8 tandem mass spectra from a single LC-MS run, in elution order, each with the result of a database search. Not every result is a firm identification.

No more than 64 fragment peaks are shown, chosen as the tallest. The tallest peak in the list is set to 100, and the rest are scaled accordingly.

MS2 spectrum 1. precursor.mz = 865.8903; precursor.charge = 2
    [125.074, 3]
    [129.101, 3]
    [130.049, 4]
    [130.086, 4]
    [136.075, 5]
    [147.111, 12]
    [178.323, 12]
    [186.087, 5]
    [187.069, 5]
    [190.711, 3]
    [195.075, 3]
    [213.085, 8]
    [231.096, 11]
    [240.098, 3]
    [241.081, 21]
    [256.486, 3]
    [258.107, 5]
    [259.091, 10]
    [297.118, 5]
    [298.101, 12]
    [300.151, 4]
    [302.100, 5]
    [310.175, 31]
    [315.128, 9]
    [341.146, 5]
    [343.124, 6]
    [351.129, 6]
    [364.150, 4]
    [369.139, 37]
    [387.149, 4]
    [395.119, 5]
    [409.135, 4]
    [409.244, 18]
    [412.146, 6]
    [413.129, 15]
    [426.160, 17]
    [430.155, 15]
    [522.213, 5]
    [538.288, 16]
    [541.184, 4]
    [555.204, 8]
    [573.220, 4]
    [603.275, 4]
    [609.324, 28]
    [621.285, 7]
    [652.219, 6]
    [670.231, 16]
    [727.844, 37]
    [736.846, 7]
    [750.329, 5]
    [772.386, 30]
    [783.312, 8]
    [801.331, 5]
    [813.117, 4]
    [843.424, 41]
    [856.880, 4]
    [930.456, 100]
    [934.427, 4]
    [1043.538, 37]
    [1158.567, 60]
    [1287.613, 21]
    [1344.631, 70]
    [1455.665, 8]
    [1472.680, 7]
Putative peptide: EEQGEDLSAYAEVYK (confident)
Peak assignments:
    [125.074, 3] unknown
    [129.101, 3] y1-H2O
    [130.049, 4] unknown
    [130.086, 4] y1-NH3
    [136.075, 5] imm(Y)
    [147.111, 12] y1
    [178.323, 12] unknown
    [186.087, 5] internal QG
    [187.069, 5] internal GE
    [190.711, 3] unknown
    [195.075, 3] unknown
    [213.085, 8] unknown
    [231.096, 11] a2
    [240.098, 3] internal EQ-H2O
    [241.081, 21] b2-H2O
    [256.486, 3] unknown
    [258.107, 5] internal EQ
    [259.091, 10] b2
    [297.118, 5] internal EQG-H2O
    [298.101, 12] unknown
    [300.151, 4] unknown
    [302.100, 5] internal GED
    [310.175, 31] y2
    [315.128, 9] internal EQG
    [341.146, 5] unknown
    [343.124, 6] unknown
    [351.129, 6] unknown
    [364.150, 4] internal YAE
    [369.139, 37] b3-H2O
    [387.149, 4] b3
    [395.119, 5] unknown
    [409.135, 4] unknown
    [409.244, 18] y3
    [412.146, 6] unknown
    [413.129, 15] unknown
    [426.160, 17] b4-H2O
    [430.155, 15] internal QGED
    [522.213, 5] unknown
    [538.288, 16] y4
    [541.184, 4] unknown
    [555.204, 8] b5-H2O
    [573.220, 4] b5
    [603.275, 4] unknown
    [609.324, 28] y5
    [621.285, 7] unknown
    [652.219, 6] unknown
    [670.231, 16] b6-H2O
    [727.844, 37] y13-H2O++
    [736.846, 7] y13++
    [750.329, 5] unknown
    [772.386, 30] y6
    [783.312, 8] b7-H2O
    [801.331, 5] b7
    [813.117, 4] unknown
    [843.424, 41] y7
    [856.880, 4] prec-H2O++
    [930.456, 100] y8
    [934.427, 4] unknown
    [1043.538, 37] y9
    [1158.567, 60] y10
    [1287.613, 21] y11
    [1344.631, 70] y12
    [1455.665, 8] y13-NH3
    [1472.680, 7] y13

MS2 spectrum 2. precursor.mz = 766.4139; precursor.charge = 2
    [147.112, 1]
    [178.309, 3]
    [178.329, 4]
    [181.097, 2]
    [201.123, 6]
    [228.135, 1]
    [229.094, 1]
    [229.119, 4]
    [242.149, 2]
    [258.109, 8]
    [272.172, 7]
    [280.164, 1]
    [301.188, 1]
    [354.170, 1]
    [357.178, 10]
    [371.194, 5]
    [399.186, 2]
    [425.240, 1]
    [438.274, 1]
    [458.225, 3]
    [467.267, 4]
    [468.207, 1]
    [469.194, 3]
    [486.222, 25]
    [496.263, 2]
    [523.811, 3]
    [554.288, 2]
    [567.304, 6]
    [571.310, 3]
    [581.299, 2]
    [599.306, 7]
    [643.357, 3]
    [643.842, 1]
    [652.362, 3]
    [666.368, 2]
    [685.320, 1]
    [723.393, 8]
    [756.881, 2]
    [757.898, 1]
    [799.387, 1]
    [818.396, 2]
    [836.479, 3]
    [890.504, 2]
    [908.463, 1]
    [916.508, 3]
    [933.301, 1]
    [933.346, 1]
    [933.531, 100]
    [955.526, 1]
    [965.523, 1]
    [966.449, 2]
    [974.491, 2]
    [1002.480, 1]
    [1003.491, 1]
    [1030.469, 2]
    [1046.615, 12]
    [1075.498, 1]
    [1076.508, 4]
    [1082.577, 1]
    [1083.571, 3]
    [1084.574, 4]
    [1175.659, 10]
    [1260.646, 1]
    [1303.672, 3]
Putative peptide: DLQELPLGVASHPR (confident)
Peak assignments:
    [147.112, 1] unknown
    [178.309, 3] unknown
    [178.329, 4] unknown
    [181.097, 2] unknown
    [201.123, 6] a2
    [228.135, 1] internal GVA
    [229.094, 1] unknown
    [229.119, 4] b2
    [242.149, 2] internal LQ
    [258.109, 8] internal QE
    [272.172, 7] y2
    [280.164, 1] unknown
    [301.188, 1] unknown
    [354.170, 1] unknown
    [357.178, 10] b3
    [371.194, 5] internal LQE
    [399.186, 2] unknown
    [425.240, 1] unknown
    [438.274, 1] internal PLGVA
    [458.225, 3] a4
    [467.267, 4] y9++
    [468.207, 1] b4-H2O
    [469.194, 3] b4-NH3
    [486.222, 25] b4
    [496.263, 2] y4
    [523.811, 3] y10++
    [554.288, 2] unknown
    [567.304, 6] y5
    [571.310, 3] a5
    [581.299, 2] b5-H2O
    [599.306, 7] b5
    [643.357, 3] y12-H2O++
    [643.842, 1] y12-NH3++
    [652.362, 3] y12++
    [666.368, 2] y6
    [685.320, 1] unknown
    [723.393, 8] y7
    [756.881, 2] unknown
    [757.898, 1] prec-NH3++
    [799.387, 1] unknown
    [818.396, 2] unknown
    [836.479, 3] y8
    [890.504, 2] unknown
    [908.463, 1] unknown
    [916.508, 3] y9-NH3
    [933.301, 1] unknown
    [933.346, 1] unknown
    [933.531, 100] y9
    [955.526, 1] unknown
    [965.523, 1] unknown
    [966.449, 2] unknown
    [974.491, 2] unknown
    [1002.480, 1] unknown
    [1003.491, 1] unknown
    [1030.469, 2] unknown
    [1046.615, 12] y10
    [1075.498, 1] unknown
    [1076.508, 4] unknown
    [1082.577, 1] unknown
    [1083.571, 3] unknown
    [1084.574, 4] unknown
    [1175.659, 10] y11
    [1260.646, 1] unknown
    [1303.672, 3] unknown

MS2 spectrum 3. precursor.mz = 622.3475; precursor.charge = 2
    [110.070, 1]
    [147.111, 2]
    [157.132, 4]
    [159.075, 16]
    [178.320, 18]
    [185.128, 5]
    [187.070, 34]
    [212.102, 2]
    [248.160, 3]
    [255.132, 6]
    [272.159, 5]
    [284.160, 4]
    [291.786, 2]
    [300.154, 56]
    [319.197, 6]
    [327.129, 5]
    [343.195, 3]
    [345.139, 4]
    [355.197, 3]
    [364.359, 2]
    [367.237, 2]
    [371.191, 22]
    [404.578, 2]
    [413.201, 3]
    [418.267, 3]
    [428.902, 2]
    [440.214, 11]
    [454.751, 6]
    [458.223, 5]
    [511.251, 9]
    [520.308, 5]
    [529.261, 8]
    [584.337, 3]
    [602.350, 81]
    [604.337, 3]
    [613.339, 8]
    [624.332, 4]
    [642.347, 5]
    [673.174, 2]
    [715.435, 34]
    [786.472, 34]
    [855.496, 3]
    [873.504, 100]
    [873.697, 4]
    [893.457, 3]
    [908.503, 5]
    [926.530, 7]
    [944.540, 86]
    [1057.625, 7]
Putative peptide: DALASALPSVATK (confident)
Peak assignments:
    [110.070, 1] unknown
    [147.111, 2] y1
    [157.132, 4] internal AL-CO
    [159.075, 16] a2
    [178.320, 18] unknown
    [185.128, 5] internal AL
    [187.070, 34] b2
    [212.102, 2] unknown
    [248.160, 3] y2
    [255.132, 6] unknown
    [272.159, 5] a3
    [284.160, 4] internal PSV
    [291.786, 2] unknown
    [300.154, 56] b3
    [319.197, 6] y3
    [327.129, 5] unknown
    [343.195, 3] a4
    [345.139, 4] unknown
    [355.197, 3] internal PSVA
    [364.359, 2] unknown
    [367.237, 2] unknown
    [371.191, 22] b4
    [404.578, 2] unknown
    [413.201, 3] unknown
    [418.267, 3] y4
    [428.902, 2] unknown
    [440.214, 11] b5-H2O
    [454.751, 6] unknown
    [458.223, 5] b5
    [511.251, 9] b6-H2O
    [520.308, 5] y11-H2O++
    [529.261, 8] b6
    [584.337, 3] y6-H2O
    [602.350, 81] y6
    [604.337, 3] unknown
    [613.339, 8] prec-H2O++
    [624.332, 4] b7-H2O
    [642.347, 5] b7
    [673.174, 2] unknown
    [715.435, 34] y7
    [786.472, 34] y8
    [855.496, 3] y9-H2O
    [873.504, 100] y9
    [873.697, 4] unknown
    [893.457, 3] unknown
    [908.503, 5] unknown
    [926.530, 7] y10-H2O
    [944.540, 86] y10
    [1057.625, 7] y11

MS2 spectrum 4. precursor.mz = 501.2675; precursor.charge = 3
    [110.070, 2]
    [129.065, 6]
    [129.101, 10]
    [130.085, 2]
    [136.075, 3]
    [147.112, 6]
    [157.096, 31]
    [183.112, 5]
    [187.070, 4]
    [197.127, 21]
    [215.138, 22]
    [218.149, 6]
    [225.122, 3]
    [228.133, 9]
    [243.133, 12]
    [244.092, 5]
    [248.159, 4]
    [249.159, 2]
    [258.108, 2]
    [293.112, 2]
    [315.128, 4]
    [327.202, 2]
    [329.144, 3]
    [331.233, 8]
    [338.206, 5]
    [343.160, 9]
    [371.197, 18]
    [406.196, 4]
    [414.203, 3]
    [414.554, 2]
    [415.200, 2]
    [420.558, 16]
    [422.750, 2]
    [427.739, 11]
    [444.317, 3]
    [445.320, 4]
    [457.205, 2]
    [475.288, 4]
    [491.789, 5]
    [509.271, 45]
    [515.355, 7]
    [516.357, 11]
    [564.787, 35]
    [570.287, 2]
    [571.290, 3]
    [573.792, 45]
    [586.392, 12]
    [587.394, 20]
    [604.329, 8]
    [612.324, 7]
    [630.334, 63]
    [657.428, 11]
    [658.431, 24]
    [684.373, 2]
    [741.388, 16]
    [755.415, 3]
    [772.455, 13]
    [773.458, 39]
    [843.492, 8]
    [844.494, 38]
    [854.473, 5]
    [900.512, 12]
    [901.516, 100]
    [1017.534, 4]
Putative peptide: EILEYLHEVQTK (confident)
Peak assignments:
    [110.070, 2] imm(H)
    [129.065, 6] unknown
    [129.101, 10] y1-H2O
    [130.085, 2] y1-NH3
    [136.075, 3] imm(Y)
    [147.112, 6] y1
    [157.096, 31] unknown
    [183.112, 5] unknown
    [187.070, 4] unknown
    [197.127, 21] unknown
    [215.138, 22] a2
    [218.149, 6] unknown
    [225.122, 3] b2-H2O
    [228.133, 9] unknown
    [243.133, 12] b2
    [244.092, 5] unknown
    [248.159, 4] y2
    [249.159, 2] unknown
    [258.108, 2] unknown
    [293.112, 2] unknown
    [315.128, 4] unknown
    [327.202, 2] unknown
    [329.144, 3] unknown
    [331.233, 8] unknown
    [338.206, 5] b3-H2O
    [343.160, 9] unknown
    [371.197, 18] y6++
    [406.196, 4] internal LEY
    [414.203, 3] unknown
    [414.554, 2] unknown
    [415.200, 2] unknown
    [420.558, 16] y10+++
    [422.750, 2] unknown
    [427.739, 11] y7++
    [444.317, 3] unknown
    [445.320, 4] unknown
    [457.205, 2] unknown
    [475.288, 4] y4
    [491.789, 5] unknown
    [509.271, 45] y8++
    [515.355, 7] unknown
    [516.357, 11] unknown
    [564.787, 35] y9-H2O++
    [570.287, 2] unknown
    [571.290, 3] unknown
    [573.792, 45] y9++
    [586.392, 12] unknown
    [587.394, 20] unknown
    [604.329, 8] y5
    [612.324, 7] unknown
    [630.334, 63] y10++
    [657.428, 11] unknown
    [658.431, 24] unknown
    [684.373, 2] unknown
    [741.388, 16] y6
    [755.415, 3] unknown
    [772.455, 13] unknown
    [773.458, 39] unknown
    [843.492, 8] unknown
    [844.494, 38] unknown
    [854.473, 5] y7
    [900.512, 12] unknown
    [901.516, 100] unknown
    [1017.534, 4] y8

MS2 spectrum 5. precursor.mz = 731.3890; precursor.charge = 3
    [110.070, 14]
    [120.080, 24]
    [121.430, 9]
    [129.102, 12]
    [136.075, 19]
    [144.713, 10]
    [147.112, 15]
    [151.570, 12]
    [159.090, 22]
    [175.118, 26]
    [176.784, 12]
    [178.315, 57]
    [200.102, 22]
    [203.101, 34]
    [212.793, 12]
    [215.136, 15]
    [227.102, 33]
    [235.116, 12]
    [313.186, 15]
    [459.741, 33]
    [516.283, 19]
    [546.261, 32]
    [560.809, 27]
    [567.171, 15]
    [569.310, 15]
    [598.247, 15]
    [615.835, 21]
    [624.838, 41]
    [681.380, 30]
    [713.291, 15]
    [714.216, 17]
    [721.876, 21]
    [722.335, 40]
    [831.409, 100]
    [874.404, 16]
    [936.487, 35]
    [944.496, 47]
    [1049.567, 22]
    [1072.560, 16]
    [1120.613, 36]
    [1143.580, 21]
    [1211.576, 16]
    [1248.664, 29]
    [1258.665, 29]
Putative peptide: LTQQHNLTIAQLVWQNER (fairly confident)
Peak assignments:
    [110.070, 14] imm(H)
    [120.080, 24] unknown
    [121.430, 9] unknown
    [129.102, 12] unknown
    [136.075, 19] unknown
    [144.713, 10] unknown
    [147.112, 15] unknown
    [151.570, 12] unknown
    [159.090, 22] imm(W)
    [175.118, 26] y1
    [176.784, 12] unknown
    [178.315, 57] unknown
    [200.102, 22] internal AQ
    [203.101, 34] unknown
    [212.793, 12] unknown
    [215.136, 15] b2
    [227.102, 33] unknown
    [235.116, 12] unknown
    [313.186, 15] internal IAQ
    [459.741, 33] b8-H2O++
    [516.283, 19] b9-H2O++
    [546.261, 32] y4
    [560.809, 27] b10++
    [567.171, 15] unknown
    [569.310, 15] unknown
    [598.247, 15] unknown
    [615.835, 21] b11-H2O++
    [624.838, 41] b11++
    [681.380, 30] b12++
    [713.291, 15] unknown
    [714.216, 17] unknown
    [721.876, 21] unknown
    [722.335, 40] unknown
    [831.409, 100] y6
    [874.404, 16] unknown
    [936.487, 35] b8
    [944.496, 47] y7
    [1049.567, 22] b9
    [1072.560, 16] y8
    [1120.613, 36] b10
    [1143.580, 21] y9
    [1211.576, 16] unknown
    [1248.664, 29] b11
    [1258.665, 29] unknown

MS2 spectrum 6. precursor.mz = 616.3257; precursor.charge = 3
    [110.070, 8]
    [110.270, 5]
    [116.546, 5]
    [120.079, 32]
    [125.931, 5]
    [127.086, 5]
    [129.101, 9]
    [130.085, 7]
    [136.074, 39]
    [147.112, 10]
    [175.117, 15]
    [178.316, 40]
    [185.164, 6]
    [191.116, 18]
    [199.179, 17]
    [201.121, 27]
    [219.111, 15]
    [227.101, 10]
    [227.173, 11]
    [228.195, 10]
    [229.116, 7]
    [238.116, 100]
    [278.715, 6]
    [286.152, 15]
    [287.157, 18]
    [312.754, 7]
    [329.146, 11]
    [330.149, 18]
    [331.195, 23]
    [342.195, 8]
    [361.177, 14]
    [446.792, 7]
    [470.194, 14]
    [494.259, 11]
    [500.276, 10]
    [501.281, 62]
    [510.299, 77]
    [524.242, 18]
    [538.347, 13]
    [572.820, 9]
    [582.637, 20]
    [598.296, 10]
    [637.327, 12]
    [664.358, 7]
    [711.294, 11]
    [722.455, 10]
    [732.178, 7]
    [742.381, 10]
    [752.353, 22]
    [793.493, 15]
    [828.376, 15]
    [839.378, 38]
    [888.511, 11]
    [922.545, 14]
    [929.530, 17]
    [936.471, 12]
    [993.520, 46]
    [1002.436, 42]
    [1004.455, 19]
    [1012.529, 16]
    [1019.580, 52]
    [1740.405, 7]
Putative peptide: TPQADESVPEAALHLLR (fairly confident)
Peak assignments:
    [110.070, 8] imm(H)
    [110.270, 5] unknown
    [116.546, 5] unknown
    [120.079, 32] unknown
    [125.931, 5] unknown
    [127.086, 5] unknown
    [129.101, 9] unknown
    [130.085, 7] unknown
    [136.074, 39] unknown
    [147.112, 10] unknown
    [175.117, 15] y1
    [178.316, 40] unknown
    [185.164, 6] unknown
    [191.116, 18] unknown
    [199.179, 17] unknown
    [201.121, 27] unknown
    [219.111, 15] unknown
    [227.101, 10] unknown
    [227.173, 11] unknown
    [228.195, 10] unknown
    [229.116, 7] unknown
    [238.116, 100] unknown
    [278.715, 6] unknown
    [286.152, 15] unknown
    [287.157, 18] unknown
    [312.754, 7] unknown
    [329.146, 11] unknown
    [330.149, 18] unknown
    [331.195, 23] unknown
    [342.195, 8] unknown
    [361.177, 14] unknown
    [446.792, 7] unknown
    [470.194, 14] unknown
    [494.259, 11] unknown
    [500.276, 10] unknown
    [501.281, 62] unknown
    [510.299, 77] y9++
    [524.242, 18] unknown
    [538.347, 13] y4
    [572.820, 9] unknown
    [582.637, 20] y16+++
    [598.296, 10] unknown
    [637.327, 12] unknown
    [664.358, 7] unknown
    [711.294, 11] b7-H2O
    [722.455, 10] y6
    [732.178, 7] unknown
    [742.381, 10] unknown
    [752.353, 22] unknown
    [793.493, 15] y7
    [828.376, 15] b8
    [839.378, 38] unknown
    [888.511, 11] unknown
    [922.545, 14] y8
    [929.530, 17] unknown
    [936.471, 12] unknown
    [993.520, 46] unknown
    [1002.436, 42] unknown
    [1004.455, 19] unknown
    [1012.529, 16] unknown
    [1019.580, 52] y9
    [1740.405, 7] unknown

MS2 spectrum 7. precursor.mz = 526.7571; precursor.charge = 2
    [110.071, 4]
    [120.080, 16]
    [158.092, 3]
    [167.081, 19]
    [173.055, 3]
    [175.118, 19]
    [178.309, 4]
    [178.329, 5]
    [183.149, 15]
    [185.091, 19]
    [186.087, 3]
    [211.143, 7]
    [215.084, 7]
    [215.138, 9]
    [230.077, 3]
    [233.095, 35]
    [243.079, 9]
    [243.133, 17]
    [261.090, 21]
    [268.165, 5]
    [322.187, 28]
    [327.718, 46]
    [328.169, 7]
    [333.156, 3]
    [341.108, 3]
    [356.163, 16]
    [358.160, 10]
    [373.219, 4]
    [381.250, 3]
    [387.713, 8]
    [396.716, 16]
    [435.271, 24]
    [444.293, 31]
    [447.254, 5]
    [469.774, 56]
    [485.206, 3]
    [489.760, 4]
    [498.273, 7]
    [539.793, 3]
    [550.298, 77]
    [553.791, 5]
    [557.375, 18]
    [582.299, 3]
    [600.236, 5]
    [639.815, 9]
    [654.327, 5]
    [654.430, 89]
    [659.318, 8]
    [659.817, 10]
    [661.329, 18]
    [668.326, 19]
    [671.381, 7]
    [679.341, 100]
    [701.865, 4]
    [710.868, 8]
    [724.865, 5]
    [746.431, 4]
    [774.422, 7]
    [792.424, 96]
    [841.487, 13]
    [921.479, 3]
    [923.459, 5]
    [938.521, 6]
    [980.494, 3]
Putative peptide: EMLEDIFR (confident)
Peak assignments:
    [110.071, 4] unknown
    [120.080, 16] imm(F)
    [158.092, 3] y1-NH3
    [167.081, 19] unknown
    [173.055, 3] unknown
    [175.118, 19] y1
    [178.309, 4] unknown
    [178.329, 5] unknown
    [183.149, 15] unknown
    [185.091, 19] unknown
    [186.087, 3] unknown
    [211.143, 7] unknown
    [215.084, 7] unknown
    [215.138, 9] internal LE-CO
    [230.077, 3] unknown
    [233.095, 35] a2
    [243.079, 9] b2-H2O
    [243.133, 17] internal LE
    [261.090, 21] b2
    [268.165, 5] unknown
    [322.187, 28] y2
    [327.718, 46] unknown
    [328.169, 7] unknown
    [333.156, 3] unknown
    [341.108, 3] unknown
    [356.163, 16] b3-H2O
    [358.160, 10] internal LED
    [373.219, 4] unknown
    [381.250, 3] unknown
    [387.713, 8] y6-H2O++
    [396.716, 16] y6++
    [435.271, 24] y3
    [444.293, 31] unknown
    [447.254, 5] unknown
    [469.774, 56] unknown
    [485.206, 3] b4-H2O
    [489.760, 4] unknown
    [498.273, 7] unknown
    [539.793, 3] unknown
    [550.298, 77] y4
    [553.791, 5] unknown
    [557.375, 18] unknown
    [582.299, 3] unknown
    [600.236, 5] b5-H2O
    [639.815, 9] unknown
    [654.327, 5] unknown
    [654.430, 89] unknown
    [659.318, 8] unknown
    [659.817, 10] unknown
    [661.329, 18] y5-H2O
    [668.326, 19] unknown
    [671.381, 7] unknown
    [679.341, 100] y5
    [701.865, 4] unknown
    [710.868, 8] unknown
    [724.865, 5] unknown
    [746.431, 4] unknown
    [774.422, 7] unknown
    [792.424, 96] y6
    [841.487, 13] unknown
    [921.479, 3] unknown
    [923.459, 5] y7
    [938.521, 6] unknown
    [980.494, 3] unknown

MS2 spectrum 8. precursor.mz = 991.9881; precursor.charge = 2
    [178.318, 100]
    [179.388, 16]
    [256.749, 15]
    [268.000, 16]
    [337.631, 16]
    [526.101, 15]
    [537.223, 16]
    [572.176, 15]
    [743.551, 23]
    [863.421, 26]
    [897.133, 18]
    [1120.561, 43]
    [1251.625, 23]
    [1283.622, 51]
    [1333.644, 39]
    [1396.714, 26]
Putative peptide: VEEASALYGSLAEYDPIR (tentative)
Peak assignments:
    [178.318, 100] unknown
    [179.388, 16] unknown
    [256.749, 15] unknown
    [268.000, 16] unknown
    [337.631, 16] unknown
    [526.101, 15] unknown
    [537.223, 16] unknown
    [572.176, 15] unknown
    [743.551, 23] unknown
    [863.421, 26] b8
    [897.133, 18] unknown
    [1120.561, 43] b11
    [1251.625, 23] unknown
    [1283.622, 51] y11
    [1333.644, 39] unknown
    [1396.714, 26] y12

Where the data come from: Species in the dataset: Yarrowia lipolytica and Rhodotorula toruloides. The sample: strain: IFO0880; material: cells; method: label-free data-dependent acquisition, Orbitrap Fusion Lumos. Protein cleavage by trypsin. Method used for fragmentation: HCD.